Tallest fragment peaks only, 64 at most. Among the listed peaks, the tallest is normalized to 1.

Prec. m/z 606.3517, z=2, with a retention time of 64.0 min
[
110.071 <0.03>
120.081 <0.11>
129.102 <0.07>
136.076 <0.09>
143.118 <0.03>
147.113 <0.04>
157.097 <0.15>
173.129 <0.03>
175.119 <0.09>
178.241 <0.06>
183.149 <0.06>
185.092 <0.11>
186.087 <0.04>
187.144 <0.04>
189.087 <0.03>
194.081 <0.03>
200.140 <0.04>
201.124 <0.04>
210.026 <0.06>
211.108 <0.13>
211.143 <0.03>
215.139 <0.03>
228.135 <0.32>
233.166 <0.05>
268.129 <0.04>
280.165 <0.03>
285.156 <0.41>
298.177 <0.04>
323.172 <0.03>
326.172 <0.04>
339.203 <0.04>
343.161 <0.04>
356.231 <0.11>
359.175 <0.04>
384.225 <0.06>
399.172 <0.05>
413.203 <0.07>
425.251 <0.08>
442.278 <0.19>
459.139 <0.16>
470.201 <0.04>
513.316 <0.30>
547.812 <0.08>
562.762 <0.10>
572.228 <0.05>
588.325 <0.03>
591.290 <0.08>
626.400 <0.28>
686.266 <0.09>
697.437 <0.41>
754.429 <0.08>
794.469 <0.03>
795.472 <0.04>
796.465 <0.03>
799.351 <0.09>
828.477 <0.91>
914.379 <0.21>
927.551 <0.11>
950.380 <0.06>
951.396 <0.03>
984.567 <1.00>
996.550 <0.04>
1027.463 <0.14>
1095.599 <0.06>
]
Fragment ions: {"y10+": 984.567, "y8+": 828.477, "y7+": 697.437, "b3+": 285.156, "b2+": 228.135, "y5+": 513.316, "y6+": 626.400, "y4+": 442.278, "int. GV": 157.097, "b2-NH3+": 211.108, "y9+": 927.551, "a4+": 356.231, "y1+": 175.119, "y4-NH3+": 425.251, "int. GV-CO": 129.102, "b4+": 384.225, "int. PL-CO": 183.149, "y11-NH3+": 1095.599, "int. QG": 186.087, "a2+": 200.140, "int. APLG": 339.203, "int. GVMA": 359.175, "b3-NH3+": 268.129, "int. PL": 211.143}
Rank 1: VQGVMAIAPLGR
How sure: 99%
Alternatives: nothing close
Modifications: none
Chemical formula: C53H94N16O14S
Calculated mass: 1210.6856 Da
Precursor mass error: +2.7 ppm
Intensity explained: 67%
Measured neutral mass: 1210.689 Da
Order taken from the database: V1-Q2, P9-G11

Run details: The sample is from Moorella thermoacetica ATCC 39073. Conditions of this sample: strain: ATCC 39073. Protease used: trypsin. Note that the data were acquired on Orbitrap Fusion Lumos with HCD fragmentation.